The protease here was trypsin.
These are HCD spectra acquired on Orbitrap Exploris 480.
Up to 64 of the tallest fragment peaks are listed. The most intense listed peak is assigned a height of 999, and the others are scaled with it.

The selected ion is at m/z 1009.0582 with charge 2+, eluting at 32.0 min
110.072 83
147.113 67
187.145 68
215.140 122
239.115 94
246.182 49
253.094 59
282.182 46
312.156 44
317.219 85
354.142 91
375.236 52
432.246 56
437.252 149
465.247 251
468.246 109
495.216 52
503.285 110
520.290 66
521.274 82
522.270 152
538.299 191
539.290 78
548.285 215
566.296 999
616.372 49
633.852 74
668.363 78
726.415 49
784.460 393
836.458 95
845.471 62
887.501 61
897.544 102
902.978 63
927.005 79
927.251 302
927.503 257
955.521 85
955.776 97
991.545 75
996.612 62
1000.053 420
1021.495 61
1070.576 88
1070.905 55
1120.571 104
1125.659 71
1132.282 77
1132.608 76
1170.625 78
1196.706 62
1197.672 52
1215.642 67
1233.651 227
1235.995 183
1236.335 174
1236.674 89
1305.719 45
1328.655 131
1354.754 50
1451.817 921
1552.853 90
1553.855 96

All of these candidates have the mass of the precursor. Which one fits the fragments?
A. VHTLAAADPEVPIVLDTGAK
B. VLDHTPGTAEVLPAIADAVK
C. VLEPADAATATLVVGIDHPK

B, namely VLDHTPGTAEVLPAIADAVK. Ion types: b and y; matched: 1 for A, 21 for B and 2 for C.

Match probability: 99%
Peak assignments: 566.296 b5 | 1451.817 y15 | 1000.053 precursor-H2O++ | 784.460 y8 | 465.247 b4 | 1233.651 b12 | 548.285 b5-H2O | 538.299 a5 | 437.252 a4 | 503.285 y5 | 468.246 PAIAD internal | 1120.571 b11 | 897.544 y9 | 1553.855 y16 isotope | 836.458 y17-H2O++ | 239.115 HT internal | 354.142 DHT internal | 1552.853 y16 | 317.219 y3 | 110.072 imm. H | 927.005 b19-H2O++ | 1125.659 y11 | 1215.642 b12-H2O | 147.113 y1 | 902.978 y18++ | 996.612 y10 | 845.471 y17++ | 1021.495 b10 | 253.094 DH internal | 432.246 y4 | 1354.754 y14 | 616.372 y6 | 246.182 y2 | 726.415 y15++ | 282.182 LPA internal